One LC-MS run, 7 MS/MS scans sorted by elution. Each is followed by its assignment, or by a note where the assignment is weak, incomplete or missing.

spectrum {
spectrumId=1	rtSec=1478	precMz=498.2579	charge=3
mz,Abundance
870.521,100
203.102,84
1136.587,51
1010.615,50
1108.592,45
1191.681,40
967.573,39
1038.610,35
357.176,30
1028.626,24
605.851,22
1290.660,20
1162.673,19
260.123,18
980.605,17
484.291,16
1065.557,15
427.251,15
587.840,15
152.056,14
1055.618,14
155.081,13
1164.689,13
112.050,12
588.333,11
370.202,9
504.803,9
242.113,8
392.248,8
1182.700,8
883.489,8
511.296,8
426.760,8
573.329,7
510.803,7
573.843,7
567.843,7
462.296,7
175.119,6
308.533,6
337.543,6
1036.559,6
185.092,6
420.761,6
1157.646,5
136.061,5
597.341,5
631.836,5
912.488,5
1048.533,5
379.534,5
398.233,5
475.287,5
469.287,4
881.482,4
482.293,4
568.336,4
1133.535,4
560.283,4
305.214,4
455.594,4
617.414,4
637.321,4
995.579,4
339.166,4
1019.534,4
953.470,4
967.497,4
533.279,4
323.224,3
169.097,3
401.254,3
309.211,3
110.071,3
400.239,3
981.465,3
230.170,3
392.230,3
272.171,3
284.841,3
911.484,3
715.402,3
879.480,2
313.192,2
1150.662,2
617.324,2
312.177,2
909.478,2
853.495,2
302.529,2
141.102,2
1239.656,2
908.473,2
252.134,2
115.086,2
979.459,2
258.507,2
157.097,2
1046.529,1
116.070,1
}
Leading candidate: (+304.21)-RRPSS(+79.97)PAPGPS 0.65; alternatively (+304.21)-RRPS(+79.97)SPAPGPS 0.35
Observed mass: 1491.752 Da
Peak assignments, taking the likeliest candidate:
- 141.102: int. PA-CO
- 155.081: int. PG
- 169.097: int. PA
- 185.092: y2-H2O
- 203.102: y2
- 242.113: y3-H2O
- 252.134: int. PGP
- 260.123: y3
- 305.214: whole tag
- 309.211: b2^2
- 339.166: y4-H2O
- 357.176: y4
- 392.248: b4-H2O^2
- 401.254: b4^2
- 484.291: b6-H3PO4^2
- 533.279: b6^2
- 560.283: b7-NH3^2
- 568.336: b8-H3PO4^2
- 617.324: b8^2
- 617.414: b2
- 637.321: b9-NH3^2
- 870.521: b5-H3PO4
- 967.573: b6-H3PO4
- 1038.610: b7-H3PO4
- 1048.533: b6-NH3
- 1065.557: b6
- 1108.592: a7
- 1136.587: b7
- 1290.660: b9

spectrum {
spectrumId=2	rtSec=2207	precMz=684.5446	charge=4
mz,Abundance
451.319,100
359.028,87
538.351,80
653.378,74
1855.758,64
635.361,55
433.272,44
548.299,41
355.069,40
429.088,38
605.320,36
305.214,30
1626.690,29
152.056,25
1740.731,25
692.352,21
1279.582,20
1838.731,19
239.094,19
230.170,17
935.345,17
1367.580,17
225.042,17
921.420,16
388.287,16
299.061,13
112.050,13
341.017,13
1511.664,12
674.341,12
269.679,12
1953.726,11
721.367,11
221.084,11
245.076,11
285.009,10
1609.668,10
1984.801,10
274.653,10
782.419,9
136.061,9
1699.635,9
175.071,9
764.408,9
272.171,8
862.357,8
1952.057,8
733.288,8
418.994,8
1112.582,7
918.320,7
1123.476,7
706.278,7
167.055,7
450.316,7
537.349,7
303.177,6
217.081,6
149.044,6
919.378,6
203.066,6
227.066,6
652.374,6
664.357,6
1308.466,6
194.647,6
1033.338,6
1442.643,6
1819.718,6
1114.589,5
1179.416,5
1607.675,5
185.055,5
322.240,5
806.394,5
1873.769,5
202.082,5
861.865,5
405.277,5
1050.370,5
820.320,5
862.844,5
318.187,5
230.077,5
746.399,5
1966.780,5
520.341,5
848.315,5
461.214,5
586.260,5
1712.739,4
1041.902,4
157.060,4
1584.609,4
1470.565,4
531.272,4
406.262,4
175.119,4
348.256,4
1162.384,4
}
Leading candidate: (+304.21)-QN(+0.98)GS(+79.97)NDSDRYSDNDEDSK(+304.21) 0.75
Observed mass: 2734.149 Da
Peak assignments:
- 175.071: int. DS-CO
- 185.055: int. DS-H2O
- 202.082: int. ND-CO
- 203.066: int. DS
- 217.081: int. DE-CO
- 227.066: int. DE-H2O
- 230.077: int. ND
- 245.076: int. DE
- 269.679: y2^2
- 305.214: whole tag
- 318.187: y3-H2O^2
- 405.277: a1
- 433.272: b1
- 451.319: y1
- 520.341: y2-H2O
- 531.272: b2-NH3
- 538.351: y2
- 548.299: b2
- 605.320: b3
- 635.361: y3-H2O
- 653.378: y3
- 674.341: b4-H3PO4
- 764.408: y4-H2O
- 782.419: y4
- 862.844: b12^2
- 1041.902: b15^2
- 1511.664: b11-H3PO4
- 1626.690: b12-H3PO4
- 1740.731: b13-H3PO4
- 1855.758: b14-H3PO4
- 1953.726: b14
- 1984.801: b15-H3PO4

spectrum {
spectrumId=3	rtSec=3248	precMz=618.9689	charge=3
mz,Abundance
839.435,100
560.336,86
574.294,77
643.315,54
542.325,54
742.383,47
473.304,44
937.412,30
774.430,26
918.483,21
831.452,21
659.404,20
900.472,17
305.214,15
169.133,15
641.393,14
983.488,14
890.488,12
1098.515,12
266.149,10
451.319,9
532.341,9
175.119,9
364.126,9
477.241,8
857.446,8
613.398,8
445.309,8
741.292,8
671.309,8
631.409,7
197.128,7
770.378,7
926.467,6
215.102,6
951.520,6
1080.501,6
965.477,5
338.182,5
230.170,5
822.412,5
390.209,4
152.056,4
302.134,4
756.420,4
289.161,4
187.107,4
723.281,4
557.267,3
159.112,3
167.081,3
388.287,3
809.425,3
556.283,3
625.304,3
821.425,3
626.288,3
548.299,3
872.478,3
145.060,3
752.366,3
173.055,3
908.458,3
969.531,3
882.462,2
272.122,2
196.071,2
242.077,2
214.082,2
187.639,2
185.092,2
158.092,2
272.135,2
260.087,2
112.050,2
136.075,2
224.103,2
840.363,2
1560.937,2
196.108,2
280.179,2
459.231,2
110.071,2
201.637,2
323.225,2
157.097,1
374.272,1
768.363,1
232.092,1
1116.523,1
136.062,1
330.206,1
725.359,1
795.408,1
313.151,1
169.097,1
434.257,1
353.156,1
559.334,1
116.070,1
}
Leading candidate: (+304.21)-PASVDGSPVS(+79.97)PSTNR 0.99
Bond coverage: 13 of 14
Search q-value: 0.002
Observed mass: 1853.885 Da
Peak assignments:
- 145.060: int. GS
- 157.097: int. SP-CO
- 158.092: y1-NH3
- 159.112: int. SV-CO
- 167.081: int. SP-H2O
- 169.097: int. SV-H2O
- 169.133: int. PV-CO
- 173.055: int. DG
- 175.119: y1
- 185.092: int. SP
- 187.107: int. SV
- 197.128: int. PV
- 215.102: int. VD
- 242.077: int. DGS-H2O
- 260.087: int. DGS
- 272.122: int. VDG
- 272.135: y2-NH3
- 289.161: y2
- 302.134: int. SVD
- 305.214: whole tag
- 364.126: int. PVS(+79.97)
- 374.272: a1
- 390.209: y3
- 445.309: a2
- 459.231: y4-H2O
- 473.304: b2
- 477.241: y4
- 532.341: a3
- 542.325: b3-H2O
- 556.283: y5-H2O
- 557.267: y5-NH3
- 560.336: b3
- 574.294: y5
- 631.409: a4
- 641.393: b4-H2O
- 643.315: y6-H3PO4
- 659.404: b4
- 723.281: y6-H2O
- 741.292: y6
- 742.383: y7-H3PO4
- 756.420: b5-H2O
- 774.430: b5
- 831.452: b6
- 839.435: y8-H3PO4
- 840.363: y7
- 890.488: a7
- 900.472: b7-H2O
- 918.483: b7
- 926.467: y9-H3PO4
- 937.412: y8
- 983.488: y10-H3PO4
- 1098.515: y11-H3PO4

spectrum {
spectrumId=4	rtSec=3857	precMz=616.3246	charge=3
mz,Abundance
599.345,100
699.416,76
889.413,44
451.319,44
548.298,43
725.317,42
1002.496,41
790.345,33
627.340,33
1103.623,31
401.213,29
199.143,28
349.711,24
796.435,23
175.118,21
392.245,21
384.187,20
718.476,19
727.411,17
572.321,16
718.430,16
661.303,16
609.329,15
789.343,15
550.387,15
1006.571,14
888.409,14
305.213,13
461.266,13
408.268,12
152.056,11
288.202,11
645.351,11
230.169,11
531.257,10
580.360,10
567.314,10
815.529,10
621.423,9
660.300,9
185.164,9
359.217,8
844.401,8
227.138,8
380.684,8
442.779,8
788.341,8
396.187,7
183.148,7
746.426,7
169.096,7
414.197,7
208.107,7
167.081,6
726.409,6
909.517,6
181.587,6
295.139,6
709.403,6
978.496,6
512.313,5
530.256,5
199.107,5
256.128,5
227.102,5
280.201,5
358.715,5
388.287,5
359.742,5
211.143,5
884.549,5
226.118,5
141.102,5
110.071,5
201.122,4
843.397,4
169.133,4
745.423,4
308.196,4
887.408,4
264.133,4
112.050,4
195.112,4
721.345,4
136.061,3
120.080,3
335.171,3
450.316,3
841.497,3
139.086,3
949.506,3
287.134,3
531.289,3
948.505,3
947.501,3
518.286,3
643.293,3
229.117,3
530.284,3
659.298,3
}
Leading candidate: (+304.21)-SS(+79.97)PSPPLSEEK(+304.21) at M+1 0.90
Bond coverage: 8 of 10
Observed mass: 1845.952 Da (M+1 peak)
Peak assignments:
- 305.213: whole tag
- 392.245: b1
- 451.319: y1
- 461.266: b2-H3PO4
- 580.360: y2
- 645.351: b4-H3PO4
- 709.403: y3
- 725.317: b4-H2O
- 796.435: y4
- 909.517: y5
- 1006.571: y6
- 1103.623: y7

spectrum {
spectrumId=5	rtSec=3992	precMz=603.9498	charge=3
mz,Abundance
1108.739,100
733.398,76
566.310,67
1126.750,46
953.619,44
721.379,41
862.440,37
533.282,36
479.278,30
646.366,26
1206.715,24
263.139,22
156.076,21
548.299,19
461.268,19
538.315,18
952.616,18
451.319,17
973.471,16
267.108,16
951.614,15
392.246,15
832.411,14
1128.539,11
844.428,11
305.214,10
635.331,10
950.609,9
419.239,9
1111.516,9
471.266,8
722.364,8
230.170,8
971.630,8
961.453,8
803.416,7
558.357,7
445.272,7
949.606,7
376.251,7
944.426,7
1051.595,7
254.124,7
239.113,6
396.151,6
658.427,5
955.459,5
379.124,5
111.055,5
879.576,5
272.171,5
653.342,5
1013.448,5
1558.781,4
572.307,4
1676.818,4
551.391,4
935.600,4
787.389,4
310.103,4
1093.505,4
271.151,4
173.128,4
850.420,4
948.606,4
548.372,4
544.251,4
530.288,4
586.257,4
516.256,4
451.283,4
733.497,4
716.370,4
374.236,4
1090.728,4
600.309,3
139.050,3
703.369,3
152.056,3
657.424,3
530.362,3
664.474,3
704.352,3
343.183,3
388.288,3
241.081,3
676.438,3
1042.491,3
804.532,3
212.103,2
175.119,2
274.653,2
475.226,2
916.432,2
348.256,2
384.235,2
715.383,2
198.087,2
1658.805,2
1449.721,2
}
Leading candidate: (+304.21)-SSSSS(+79.97)QESLNRPF 0.95
Bond coverage: 10 of 12
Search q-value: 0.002
Observed mass: 1808.828 Da
Peak assignments:
- 263.139: y2
- 271.151: int. NR
- 305.214: whole tag
- 384.235: int. LNR
- 392.246: b1
- 419.239: y3
- 451.283: a2
- 461.268: b2-H2O
- 471.266: int. SLNR
- 479.278: b2
- 516.256: y4-NH3
- 533.282: y4
- 538.315: a3
- 548.299: b3-H2O
- 566.310: b3
- 635.331: b4-H2O
- 646.366: y5
- 653.342: b4
- 715.383: y6-H2O
- 716.370: y6-NH3
- 722.364: b5-H3PO4
- 733.398: y6
- 844.428: y7-H2O
- 850.420: b6-H3PO4
- 862.440: y7
- 973.471: y8-NH3
- 1449.721: b11-H3PO4

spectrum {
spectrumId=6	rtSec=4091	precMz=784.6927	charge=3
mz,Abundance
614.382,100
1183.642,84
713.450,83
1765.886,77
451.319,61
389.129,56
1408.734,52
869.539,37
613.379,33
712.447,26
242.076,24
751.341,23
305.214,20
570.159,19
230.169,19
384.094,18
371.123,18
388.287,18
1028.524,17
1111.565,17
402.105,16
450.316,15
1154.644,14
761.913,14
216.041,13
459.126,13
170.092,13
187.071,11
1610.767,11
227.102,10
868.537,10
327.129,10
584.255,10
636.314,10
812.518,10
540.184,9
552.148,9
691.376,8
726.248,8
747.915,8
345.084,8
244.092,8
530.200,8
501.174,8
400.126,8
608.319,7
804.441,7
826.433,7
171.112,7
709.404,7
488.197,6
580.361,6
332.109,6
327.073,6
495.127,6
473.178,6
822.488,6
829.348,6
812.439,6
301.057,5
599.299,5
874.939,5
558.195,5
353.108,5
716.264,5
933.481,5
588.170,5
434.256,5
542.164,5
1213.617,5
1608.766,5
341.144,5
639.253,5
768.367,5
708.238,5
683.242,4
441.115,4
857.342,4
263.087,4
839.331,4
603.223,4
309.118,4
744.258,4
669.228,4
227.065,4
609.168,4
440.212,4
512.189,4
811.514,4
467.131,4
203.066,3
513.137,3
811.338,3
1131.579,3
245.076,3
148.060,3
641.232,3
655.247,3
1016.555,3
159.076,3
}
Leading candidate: (+304.21)-ESDDK(+304.21)PEIEDVGS(+79.97)DE 0.99
Bond coverage: 9 of 14
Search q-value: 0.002
Observed mass: 2351.056 Da
Peak assignments:
- 148.060: y1
- 245.076: y2-H2O
- 263.087: y2
- 305.214: whole tag
- 332.109: y3-H3PO4
- 389.129: y4-H3PO4
- 434.256: b1
- 488.197: y5-H3PO4
- 603.223: y6-H3PO4
- 608.319: a3
- 636.314: b3
- 751.341: b4
- 761.913: b8^2
- 826.433: b9^2
- 874.939: b10-H2O^2
- 933.481: b11^2
- 1183.642: b5

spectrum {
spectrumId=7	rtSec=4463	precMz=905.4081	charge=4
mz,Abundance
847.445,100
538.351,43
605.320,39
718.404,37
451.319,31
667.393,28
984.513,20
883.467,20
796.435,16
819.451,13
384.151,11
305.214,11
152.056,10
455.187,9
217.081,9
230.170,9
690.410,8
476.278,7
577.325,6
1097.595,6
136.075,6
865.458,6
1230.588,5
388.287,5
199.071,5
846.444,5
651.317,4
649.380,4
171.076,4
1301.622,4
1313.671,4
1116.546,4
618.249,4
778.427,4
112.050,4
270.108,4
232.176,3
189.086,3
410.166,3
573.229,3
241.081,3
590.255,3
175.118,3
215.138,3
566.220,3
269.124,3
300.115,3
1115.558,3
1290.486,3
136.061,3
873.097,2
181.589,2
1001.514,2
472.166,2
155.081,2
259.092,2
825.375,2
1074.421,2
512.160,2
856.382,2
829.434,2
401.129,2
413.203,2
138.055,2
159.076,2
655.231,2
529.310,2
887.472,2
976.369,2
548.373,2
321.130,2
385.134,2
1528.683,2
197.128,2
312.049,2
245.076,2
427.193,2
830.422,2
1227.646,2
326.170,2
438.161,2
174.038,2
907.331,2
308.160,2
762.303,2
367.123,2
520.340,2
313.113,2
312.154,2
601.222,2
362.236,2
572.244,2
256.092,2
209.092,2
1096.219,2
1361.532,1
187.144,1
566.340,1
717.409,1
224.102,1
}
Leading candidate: (+304.21)-GNEIEPGN(+0.98)NAY(+79.97)GSQSDTDASELTSEESK(+304.21) 0.55; alternatively (+304.21)-GNEIEPGNN(+0.98)AY(+79.97)GSQSDTDASELTSEESK(+304.21) 0.35
Observed mass: 3617.603 Da
Peak assignments, taking the likeliest candidate:
- 136.075: imm Y
- 155.081: int. PG
- 159.076: int. AS
- 171.076: int. TS-H2O
- 187.144: int. LT-CO
- 189.086: int. TS
- 197.128: int. LT-H2O
- 199.071: int. DT-H2O
- 215.138: int. LT
- 217.081: int. DT
- 241.081: int. EE-H2O
- 259.092: int. EE
- 270.108: int. PGN(+0.98)
- 305.214: whole tag
- 362.236: b1
- 384.151: int. PGN(+0.98)N
- 451.319: y1
- 455.187: int. PGN(+0.98)NA
- 476.278: b2
- 520.340: y2-H2O
- 538.351: y2
- 577.325: a3
- 605.320: b3
- 649.380: y3-H2O
- 667.393: y3
- 690.410: a4
- 718.404: b4
- 778.427: y4-H2O
- 796.435: y4
- 819.451: a5
- 829.434: b5-H2O
- 830.422: b5-NH3
- 847.445: b5
- 865.458: y5-H2O
- 883.467: y5
- 984.513: y6
- 1001.514: b7
- 1097.595: y7
- 1116.546: b8
- 1230.588: b9
- 1301.622: b10
- 1313.671: y9

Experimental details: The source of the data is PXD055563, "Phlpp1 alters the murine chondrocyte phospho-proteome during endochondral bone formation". This sample is of Mus musculus origin. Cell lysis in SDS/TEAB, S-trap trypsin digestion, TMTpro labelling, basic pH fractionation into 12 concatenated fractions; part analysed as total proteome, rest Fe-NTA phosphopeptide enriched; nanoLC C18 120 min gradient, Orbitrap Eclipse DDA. Sample details: material: chondrocytes; extract: phosphopeptide enriched (Fe-NTA); fraction: 01. Cleaved with trypsin.